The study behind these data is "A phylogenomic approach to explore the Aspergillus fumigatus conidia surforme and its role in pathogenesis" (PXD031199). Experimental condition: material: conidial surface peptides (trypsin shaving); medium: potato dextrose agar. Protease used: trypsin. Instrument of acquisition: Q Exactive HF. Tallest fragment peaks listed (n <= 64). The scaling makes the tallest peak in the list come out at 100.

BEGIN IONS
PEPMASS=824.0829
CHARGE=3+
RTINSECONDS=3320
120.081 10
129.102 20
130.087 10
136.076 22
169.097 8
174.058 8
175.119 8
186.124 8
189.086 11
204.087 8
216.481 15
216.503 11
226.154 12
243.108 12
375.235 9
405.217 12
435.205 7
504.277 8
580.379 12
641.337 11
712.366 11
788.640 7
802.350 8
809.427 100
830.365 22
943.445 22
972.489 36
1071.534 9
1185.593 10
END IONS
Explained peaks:
| m/z | ion |
|---|---|
| 175.12 | y1 |
| 375.24 | y3 |
| 504.28 | y4 |
| 641.34 | y5 |
| 712.37 | y6 |
| 809.43 | y7 |
| 405.22 | y7(2+) |
| 972.49 | y8 |
| 1185.59 | y10 |
| 174.06 | b1 |
| 830.37 | b8 |
| 943.45 | b9 |
| 169.10 | int PA |
| 189.09 | int TS |
| 226.15 | int PK |
| 243.11 | int QN |
| 136.08 | immonium Y |
Likeliest peptide: [+42.0106]-MDTSGPKAILTQNVYPAHEISR
ID confidence: firm
Alternative assignments: none found
Error: -2.2 ppm | Share of listed intensity explained: 72% | Bonds covered: 11 of 21 | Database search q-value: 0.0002